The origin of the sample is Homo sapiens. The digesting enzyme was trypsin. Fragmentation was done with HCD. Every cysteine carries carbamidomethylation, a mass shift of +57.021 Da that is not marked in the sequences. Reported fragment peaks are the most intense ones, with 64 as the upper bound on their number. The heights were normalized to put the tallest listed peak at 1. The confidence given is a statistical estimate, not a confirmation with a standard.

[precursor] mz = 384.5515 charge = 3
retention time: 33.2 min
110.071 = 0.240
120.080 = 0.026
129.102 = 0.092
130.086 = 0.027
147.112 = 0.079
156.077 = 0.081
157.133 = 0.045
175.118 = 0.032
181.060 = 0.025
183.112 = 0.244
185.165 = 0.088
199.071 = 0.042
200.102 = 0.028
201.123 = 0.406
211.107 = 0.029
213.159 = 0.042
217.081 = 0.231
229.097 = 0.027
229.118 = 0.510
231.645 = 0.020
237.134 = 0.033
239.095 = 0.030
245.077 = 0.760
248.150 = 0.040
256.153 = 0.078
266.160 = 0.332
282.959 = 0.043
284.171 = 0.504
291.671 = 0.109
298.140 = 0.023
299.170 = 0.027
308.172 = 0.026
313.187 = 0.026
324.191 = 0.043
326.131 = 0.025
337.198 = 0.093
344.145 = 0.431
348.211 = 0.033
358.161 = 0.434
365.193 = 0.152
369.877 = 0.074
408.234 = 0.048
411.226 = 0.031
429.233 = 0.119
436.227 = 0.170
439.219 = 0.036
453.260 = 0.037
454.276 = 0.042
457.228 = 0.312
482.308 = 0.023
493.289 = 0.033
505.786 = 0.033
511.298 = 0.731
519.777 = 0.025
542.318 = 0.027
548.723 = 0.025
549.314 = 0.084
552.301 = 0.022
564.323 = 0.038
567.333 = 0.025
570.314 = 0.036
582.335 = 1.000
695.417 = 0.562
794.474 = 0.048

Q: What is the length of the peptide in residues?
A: 11 residues in total.

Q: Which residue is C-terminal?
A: K (lysine).

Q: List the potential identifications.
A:
* LDQ[Deamidated]VIAGAVHK	99%

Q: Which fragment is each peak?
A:
110.071 H immonium
129.102 y1-H2O
130.086 y1-NH3
147.112 y1
185.165 int(VI-CO)
200.102 int(AGA)
201.123 a2
211.107 b2-H2O
213.159 int(VI)
217.081 int(DQ[Deamidated]-CO)
229.118 b2
237.134 int(VH)
245.077 int(DQ[Deamidated])
256.153 y5²⁺
266.160 y2-H2O
284.171 y2
291.671 y6²⁺
299.170 int(AGAV)
308.172 int(AVH)
313.187 int(IAGA)
344.145 int(DQ[Deamidated]V)
348.211 y7²⁺
358.161 b3
365.193 int(GAVH)
429.233 a4
439.219 b4-H2O
454.276 y4
457.228 b4
511.298 y5
519.777 y10²⁺
542.318 a5
552.301 b5-H2O
570.314 b5
582.335 y6
695.417 y7

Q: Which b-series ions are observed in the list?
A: b2, b3, b4 and b5.

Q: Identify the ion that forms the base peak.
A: You are looking at y6 at m/z 582.335, which corresponds to the last 6 residues (AGAVHK), charge 1+.